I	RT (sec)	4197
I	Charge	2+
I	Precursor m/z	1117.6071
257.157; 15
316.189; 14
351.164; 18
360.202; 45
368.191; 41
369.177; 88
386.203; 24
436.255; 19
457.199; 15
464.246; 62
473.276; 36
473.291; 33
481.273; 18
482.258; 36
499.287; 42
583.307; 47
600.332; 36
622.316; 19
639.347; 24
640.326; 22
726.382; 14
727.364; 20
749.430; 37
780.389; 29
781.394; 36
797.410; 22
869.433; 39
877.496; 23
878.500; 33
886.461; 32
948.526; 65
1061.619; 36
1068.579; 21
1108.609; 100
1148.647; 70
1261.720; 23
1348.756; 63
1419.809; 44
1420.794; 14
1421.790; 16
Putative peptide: (+57.02)-QVTITGSAASISLAQYLINAR (tentative, 60%)
Precursor neutral mass: 2233.200 Da
Fragment matches:
360.202 y(3)
473.276 y(4)
749.430 y(6)
877.496 y(7)
948.526 y(8)
1061.619 y(9)
1148.647 y(10)
1261.720 y(11)
1348.756 y(12)
1419.809 y(13)
386.203 b(3)
499.287 b(4)
600.332 b(5)
886.461 b(9)
368.191 b(3)-H2O
369.177 b(3)-NH3
481.273 b(4)-H2O
482.258 b(4)-NH3
583.307 b(5)-NH3
639.347 b(6)-H2O
640.326 b(6)-NH3
726.382 b(7)-H2O
727.364 b(7)-NH3
797.410 b(8)-H2O
869.433 b(9)-NH3
1068.579 b(11)-H2O
257.157 a(2)
1108.609 p-H2O++
316.189 internal TIT

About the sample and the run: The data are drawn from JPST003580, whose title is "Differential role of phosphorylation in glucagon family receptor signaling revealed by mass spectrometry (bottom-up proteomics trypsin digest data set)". The analysed material came from Homo sapiens. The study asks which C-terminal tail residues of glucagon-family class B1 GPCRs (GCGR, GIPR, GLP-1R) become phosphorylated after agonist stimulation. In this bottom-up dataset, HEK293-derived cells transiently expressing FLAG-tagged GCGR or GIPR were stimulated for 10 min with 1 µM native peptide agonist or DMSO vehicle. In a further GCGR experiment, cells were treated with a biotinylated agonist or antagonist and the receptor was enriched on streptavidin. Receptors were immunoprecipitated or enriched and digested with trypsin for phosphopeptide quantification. The sample: strain: FreeStyle 293-F; material: cells; treatment: biotinylated GCGR agonist; dose: 1 µM; time: 10 min. Proteolysis: trypsin.